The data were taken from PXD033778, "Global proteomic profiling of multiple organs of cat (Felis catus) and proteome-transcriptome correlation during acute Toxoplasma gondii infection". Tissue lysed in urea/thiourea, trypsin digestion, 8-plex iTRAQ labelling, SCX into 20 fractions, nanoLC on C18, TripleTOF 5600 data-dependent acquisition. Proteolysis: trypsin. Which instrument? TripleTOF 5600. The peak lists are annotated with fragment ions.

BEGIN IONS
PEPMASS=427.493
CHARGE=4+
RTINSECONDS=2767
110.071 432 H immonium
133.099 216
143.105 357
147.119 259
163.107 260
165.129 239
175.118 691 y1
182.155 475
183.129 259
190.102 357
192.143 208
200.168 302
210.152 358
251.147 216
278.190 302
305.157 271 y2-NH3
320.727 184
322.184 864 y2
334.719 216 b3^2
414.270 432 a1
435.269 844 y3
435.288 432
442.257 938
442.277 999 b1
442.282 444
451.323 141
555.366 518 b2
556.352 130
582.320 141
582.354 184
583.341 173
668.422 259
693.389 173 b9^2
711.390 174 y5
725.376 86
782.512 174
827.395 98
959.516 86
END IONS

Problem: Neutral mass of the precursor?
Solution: Using (m/z − 1.00728) × 4, the mass is 1705.943 Da.

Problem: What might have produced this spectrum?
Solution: [iTRAQ8plex]-HLLNVDEFLFR, probability 99%

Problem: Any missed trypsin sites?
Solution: Missed sites: 0.

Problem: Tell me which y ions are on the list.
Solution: y1, y2, y3 and y5.